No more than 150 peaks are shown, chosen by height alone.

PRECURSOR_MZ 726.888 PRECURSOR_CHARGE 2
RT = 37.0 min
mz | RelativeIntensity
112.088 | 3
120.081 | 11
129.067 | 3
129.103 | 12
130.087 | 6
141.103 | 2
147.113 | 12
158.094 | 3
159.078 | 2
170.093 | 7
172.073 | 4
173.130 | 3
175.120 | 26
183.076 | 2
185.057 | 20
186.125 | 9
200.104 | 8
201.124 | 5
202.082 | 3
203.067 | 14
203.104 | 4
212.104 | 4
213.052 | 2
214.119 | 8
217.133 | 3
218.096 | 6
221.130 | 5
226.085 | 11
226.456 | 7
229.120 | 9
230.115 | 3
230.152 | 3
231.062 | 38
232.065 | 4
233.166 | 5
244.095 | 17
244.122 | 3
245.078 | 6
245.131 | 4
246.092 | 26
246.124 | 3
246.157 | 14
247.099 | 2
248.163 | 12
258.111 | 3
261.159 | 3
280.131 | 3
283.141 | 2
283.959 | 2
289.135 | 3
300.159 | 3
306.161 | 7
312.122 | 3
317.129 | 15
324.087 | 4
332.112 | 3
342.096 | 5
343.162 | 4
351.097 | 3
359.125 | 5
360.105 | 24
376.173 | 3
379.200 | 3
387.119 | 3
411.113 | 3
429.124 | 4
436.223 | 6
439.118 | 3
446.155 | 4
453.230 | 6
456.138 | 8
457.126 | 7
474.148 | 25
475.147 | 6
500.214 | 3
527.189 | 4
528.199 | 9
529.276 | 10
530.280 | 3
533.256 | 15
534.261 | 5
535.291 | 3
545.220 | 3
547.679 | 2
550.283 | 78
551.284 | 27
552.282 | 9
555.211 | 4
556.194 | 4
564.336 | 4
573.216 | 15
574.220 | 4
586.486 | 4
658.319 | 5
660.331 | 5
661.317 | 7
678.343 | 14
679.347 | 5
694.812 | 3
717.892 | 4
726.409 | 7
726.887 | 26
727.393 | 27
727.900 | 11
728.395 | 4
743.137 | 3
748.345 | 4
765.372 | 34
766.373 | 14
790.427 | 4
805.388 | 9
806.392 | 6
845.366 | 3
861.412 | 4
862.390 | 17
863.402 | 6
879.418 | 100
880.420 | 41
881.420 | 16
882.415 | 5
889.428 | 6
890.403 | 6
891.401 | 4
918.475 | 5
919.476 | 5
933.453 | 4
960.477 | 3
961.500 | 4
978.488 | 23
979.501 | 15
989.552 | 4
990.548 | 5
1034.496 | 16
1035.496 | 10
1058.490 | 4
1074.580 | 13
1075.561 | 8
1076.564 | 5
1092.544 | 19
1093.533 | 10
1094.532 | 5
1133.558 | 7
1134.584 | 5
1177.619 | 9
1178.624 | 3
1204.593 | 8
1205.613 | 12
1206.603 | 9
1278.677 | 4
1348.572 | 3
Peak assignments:
  147.113 y1+ +K
  248.163 y2+ +T
  379.200 y3+ +M
  436.223 y4+ +G
  535.291 y5+ +V
  889.428 y8+ +PEQ
  261.159 b2+ +LF
  564.336 b4+ +FR
  790.427 b6+ +PE
  918.475 b7+ +Q
  1074.580 b9+ +VG
  1205.613 b10+ +M
  129.103 y1-H2O+
  130.087 y1-NH3+
  230.152 y2-H2O+
  529.276 b9-NH3++
  233.166 a2+
  1177.619 a10+
  717.892 precursor-H2O++
  726.887 precursor++
  112.088 immonium R-NH3
  120.081 immonium F
  727.393 precursor++ iso1
  727.900 precursor++ iso2
  728.395 precursor++ iso3
  919.476 b7+ iso1
  1178.624 a10+ iso1
Putative peptide: LFFRPEQVGMTK
Conf.: good, 90%
Could also be: none
Modified residues: none
Likely also present: DDENVNSQPFMR [z=2] - y1+ 175.120, b2+ 231.062, y2+ 306.161, b3+ 360.105, y3+ 453.230, b4+ 474.148, y4+ 550.283, b5+ 573.216, y5+ 678.343, y6+ 765.372, y7+ 879.418, y8+ 978.488

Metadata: The proteins underwent trypsin digestion. Fragmentation was done with HCD.